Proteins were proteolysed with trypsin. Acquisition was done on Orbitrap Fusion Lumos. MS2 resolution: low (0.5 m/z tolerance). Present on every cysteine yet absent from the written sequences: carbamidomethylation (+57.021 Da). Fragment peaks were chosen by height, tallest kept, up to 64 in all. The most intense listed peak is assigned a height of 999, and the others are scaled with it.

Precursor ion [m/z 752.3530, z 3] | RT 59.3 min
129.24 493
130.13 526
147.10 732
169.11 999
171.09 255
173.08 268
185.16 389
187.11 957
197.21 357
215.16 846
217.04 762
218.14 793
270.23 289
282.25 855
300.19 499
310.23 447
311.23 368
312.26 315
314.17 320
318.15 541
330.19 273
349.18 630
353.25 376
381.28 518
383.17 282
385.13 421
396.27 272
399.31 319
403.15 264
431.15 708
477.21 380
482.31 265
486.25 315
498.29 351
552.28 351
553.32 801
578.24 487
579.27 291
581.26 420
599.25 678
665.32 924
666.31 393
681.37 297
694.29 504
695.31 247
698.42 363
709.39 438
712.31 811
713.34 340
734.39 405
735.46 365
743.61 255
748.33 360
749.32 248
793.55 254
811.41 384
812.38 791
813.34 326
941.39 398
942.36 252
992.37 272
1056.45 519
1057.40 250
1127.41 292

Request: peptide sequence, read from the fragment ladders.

The precursor m/z of 752.3530 at charge 3+ translates to a neutral mass of 2254.037 Da.

y ladder, read from the C-terminal end, beginning with water plus a proton (19.018):
y1 147.10: +128.08 = K/Q
y2 218.14: +71.04 = A
y3 349.18: +131.04 = M
y4 477.21: +128.03 = K/Q
y5 578.24: +101.03 = T
y6 665.32: +87.08 = S
y7 812.38: +147.06 = a gap consistent with F, or M(+15.99)
y8 941.39: +129.01 = E
y9 1056.45: +115.06 = D
y10 1127.41: +70.96 = A
Final y -> MH+: 1127.63 = an unassigned stretch

b series read N-terminus first; origin at a proton (1.007):
b2 215.16: +214.15 = a gap that could be D + V, or L/I + T
b3 330.19: +115.03 = D
b4 431.15: +100.96 = T
b6 599.25: +168.10 = a gap that could be A + P
b7 712.31: +113.06 = L/I
b8 811.41: +99.10 = V

Across the two ladders, b 811.41 to the complement of y 1127.41: 317.23 = a gap that could be M + W

Result: (214.15 Da)DT(168.10 Da)LV(317.23 Da)ADE(147.06 Da)ST(K/Q)MA(K/Q), incomplete where a mass is shown. Each L may be isoleucine.

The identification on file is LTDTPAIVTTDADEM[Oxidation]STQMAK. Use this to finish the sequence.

The gap of 214.15 is LT, calculated 214.132.
The gap of 168.10 is PA, calculated 168.090.
The gap of 317.23 is TTD, calculated 317.122.
The gap of 147.06 is M[Oxidation], calculated 147.035.
Peptide mass: 2254.034 Da (calculated).

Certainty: 99%
Annotated peaks:
- 147.10: y1+
- 187.11: a2+
- 215.16: b2+
- 218.14: y2+
- 330.19: b3+
- 349.18: y3+
- 403.15: a4+
- 431.15: b4+
- 477.21: y4+
- 578.24: y5+
- 581.26: b6-H2O+
- 599.25: b6+
- 665.32: y6+
- 666.31: y6+ M+1
- 712.31: b7+
- 713.34: b7+ M+1
- 811.41: b8+
- 812.38: y7+
- 813.34: y7+ M+1
- 941.39: y8+
- 942.36: y8+ M+1
- 1056.45: y9+
- 1057.40: y9+ M+1
- 1127.41: y10+